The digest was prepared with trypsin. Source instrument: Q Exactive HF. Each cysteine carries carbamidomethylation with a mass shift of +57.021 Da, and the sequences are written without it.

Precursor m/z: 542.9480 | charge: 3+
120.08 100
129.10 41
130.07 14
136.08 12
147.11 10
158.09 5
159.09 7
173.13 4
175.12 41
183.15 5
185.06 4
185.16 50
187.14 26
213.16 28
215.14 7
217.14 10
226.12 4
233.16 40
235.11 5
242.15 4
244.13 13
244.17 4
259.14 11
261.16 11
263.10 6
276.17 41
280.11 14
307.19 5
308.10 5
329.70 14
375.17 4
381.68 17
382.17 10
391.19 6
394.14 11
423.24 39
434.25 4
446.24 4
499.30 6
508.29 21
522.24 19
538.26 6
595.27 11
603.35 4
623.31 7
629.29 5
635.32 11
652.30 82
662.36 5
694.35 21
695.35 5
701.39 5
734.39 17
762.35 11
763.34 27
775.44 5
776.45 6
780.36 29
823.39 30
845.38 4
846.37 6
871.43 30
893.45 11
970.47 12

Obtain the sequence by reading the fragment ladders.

The uncharged mass of the precursor at m/z 542.9480 (3+) is 1625.822 Da.

y ions read from the C-terminal end; the starting point is water plus a proton (19.018):
y1 175.12: +156.10 = R
y2 276.17: +101.05 = T
y3 423.24: +147.07 = F
y4 538.26: +115.02 = D
y 652.30: +114.04 = perhaps N, or G + G
y 780.36: +128.06 = Q
y 893.45: +113.09 = L/I
End of the y ladder to MH+: 733.38 = an unresolved gap

b fragments, read from the N-terminus, starting with one proton (1.007):
b2 213.16: +212.15 = tentatively L/I + V, order unknown
b 603.35: +390.19 = an unresolved gap
b 734.39: +131.04 = M

Reading, N- to C-terminus: [212.15][390.19]MLQ[114.04]DFTR (unresolved stretches are given as masses). L = Leu or Ile.

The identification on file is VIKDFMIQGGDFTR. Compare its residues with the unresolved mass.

VI accounts for the 212.15 gap (calc. 212.152).
KDF accounts for the 390.19 gap (calc. 390.190).
GG accounts for the 114.04 gap (calc. 114.043).
The whole peptide comes to 1625.824 Da, against 1625.822 measured.

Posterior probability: 99%
Matched peaks: y1 = 175.12, y2 = 276.17, y3 = 423.24, y4 = 538.26, y6 = 652.30, y7 = 780.36, y8 = 893.45, b2 = 213.16, b5 = 603.35, b6 = 734.39, y1-NH3 = 158.09, y2-NH3 = 259.14, y7-H2O = 762.35, y7-NH3 = 763.34, y7-H2O²⁺ = 381.68, y7-NH3²⁺ = 382.17, a2 = 185.16, DF-CO internal = 235.11, IQ internal = 242.15, KD internal = 244.13, DF internal = 263.10, DFM internal = 394.14, KDFM internal = 522.24, Imm-F = 120.08